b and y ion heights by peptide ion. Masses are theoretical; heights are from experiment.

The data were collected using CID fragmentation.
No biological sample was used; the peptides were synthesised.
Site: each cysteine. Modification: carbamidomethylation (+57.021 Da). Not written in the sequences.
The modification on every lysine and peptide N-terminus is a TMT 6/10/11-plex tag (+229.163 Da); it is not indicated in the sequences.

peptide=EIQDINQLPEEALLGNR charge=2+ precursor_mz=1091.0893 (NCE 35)
346.18 ; intensité 30 = y(3)
359.21 ; intensité 150 = b(1)
459.27 ; intensité 50 = y(4)
472.30 ; intensité 120 = b(2)
572.35 ; intensité 80 = y(5)
600.36 ; intensité 130 = b(3)
643.39 ; intensité 210 = y(6)
715.38 ; intensité 989 = b(4)
772.43 ; intensité 190 = y(7)
828.47 ; intensité 260 = b(5)
901.47 ; intensité 40 = y(8)
942.51 ; intensité 190 = b(6)
998.53 ; intensité 999 = y(9)
1070.57 ; intensité 400 = b(7)
1111.61 ; intensité 220 = y(10)
1183.65 ; intensité 709 = b(8)
1239.67 ; intensité 100 = y(11)
1353.71 ; intensité 370 = y(12)
1409.75 ; intensité 80 = b(10)
1466.80 ; intensité 579 = y(13)
1538.79 ; intensité 70 = b(11)
1581.82 ; intensité 140 = y(14)
1609.83 ; intensité 30 = b(12)
1709.88 ; intensité 80 = y(15)
1722.91 ; intensité 60 = b(13)
1822.97 ; intensité 80 = y(16)
1836.00 ; intensité 30 = b(14)
1893.02 ; intensité 10 = b(15)

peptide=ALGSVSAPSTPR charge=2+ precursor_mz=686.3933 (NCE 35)
272.17 ; intensité 120 = y(2)
301.21 ; intensité 649 = b(1)
373.22 ; intensité 40 = y(3)
407.72 ; intensité 20 = y(8)(2+)
414.29 ; intensité 430 = b(2)
460.25 ; intensité 20 = y(4)
471.31 ; intensité 250 = b(3)
557.30 ; intensité 450 = y(5)
558.34 ; intensité 519 = b(4)
628.34 ; intensité 190 = y(6)
657.41 ; intensité 380 = b(5)
715.37 ; intensité 480 = y(7)
744.45 ; intensité 480 = b(6)
814.44 ; intensité 280 = y(8)
815.48 ; intensité 839 = b(7)
901.47 ; intensité 250 = y(9)
912.54 ; intensité 20 = b(8)
958.50 ; intensité 999 = y(10)
999.57 ; intensité 120 = b(9)
1071.58 ; intensité 659 = y(11)
1100.61 ; intensité 180 = b(10)
1197.67 ; intensité 50 = b(11)

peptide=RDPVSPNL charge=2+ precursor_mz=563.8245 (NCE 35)
246.14 ; intensité 59 = y(2)
343.20 ; intensité 416 = y(3)
349.21 ; intensité 48 = b(4)(2+)
386.27 ; intensité 71 = b(1)
392.73 ; intensité 202 = b(5)(2+)
430.23 ; intensité 238 = y(4)
441.26 ; intensité 107 = b(6)(2+)
498.28 ; intensité 392 = b(7)(2+)
501.30 ; intensité 999 = b(2)
529.30 ; intensité 24 = y(5)
598.35 ; intensité 12 = b(3)
626.35 ; intensité 606 = y(6)
697.42 ; intensité 166 = b(4)
741.38 ; intensité 12 = y(7)
784.45 ; intensité 143 = b(5)

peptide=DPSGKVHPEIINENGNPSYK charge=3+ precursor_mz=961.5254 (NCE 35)
345.20 ; intensité 280 = b(1)
376.28 ; intensité 170 = y(1)
442.25 ; intensité 10 = b(2)
447.75 ; intensité 10 = y(6)(2+)
472.28 ; intensité 80 = b(5)(2+)
504.77 ; intensité 30 = y(7)(2+)
521.82 ; intensité 70 = b(6)(2+)
529.28 ; intensité 30 = b(3)
539.34 ; intensité 100 = y(2)
569.29 ; intensité 10 = y(8)(2+)
586.30 ; intensité 20 = b(4)
590.35 ; intensité 440 = b(7)(2+)
626.37 ; intensité 60 = y(3)
638.87 ; intensité 30 = b(8)(2+)
682.85 ; intensité 10 = y(10)(2+)
703.40 ; intensité 460 = b(9)(2+)
723.42 ; intensité 919 = y(4)
739.40 ; intensité 20 = y(11)(2+)
759.94 ; intensité 250 = b(10)(2+)
803.92 ; intensité 30 = y(12)(2+)
816.48 ; intensité 390 = b(11)(2+)
837.47 ; intensité 130 = y(5)
852.44 ; intensité 120 = y(13)(2+)
873.50 ; intensité 300 = b(12)(2+)
894.49 ; intensité 300 = y(6)
920.97 ; intensité 110 = y(14)(2+)
938.02 ; intensité 180 = b(13)(2+)
943.56 ; intensité 200 = b(5)
995.04 ; intensité 190 = b(14)(2+)
1008.53 ; intensité 250 = y(7)
1023.55 ; intensité 140 = b(15)(2+)
1042.63 ; intensité 130 = b(6)
1080.58 ; intensité 799 = b(16)(2+)
1129.10 ; intensité 30 = b(17)(2+)
1137.57 ; intensité 150 = y(8)
1149.14 ; intensité 50 = y(16)(2+)
1172.62 ; intensité 30 = b(18)(2+)
1177.65 ; intensité 60 = y(17)(2+)
1179.69 ; intensité 370 = b(7)
1221.16 ; intensité 20 = y(18)(2+)
1251.62 ; intensité 290 = y(9)
1254.15 ; intensité 90 = b(19)(2+)
1269.69 ; intensité 999 = y(19)(2+)
1276.74 ; intensité 10 = b(8)
1364.70 ; intensité 350 = y(10)
1405.78 ; intensité 20 = b(9)
1477.78 ; intensité 60 = y(11)
1518.87 ; intensité 20 = b(10)
1606.83 ; intensité 10 = y(12)
1631.95 ; intensité 20 = b(11)
1703.88 ; intensité 180 = y(13)
1840.94 ; intensité 20 = y(14)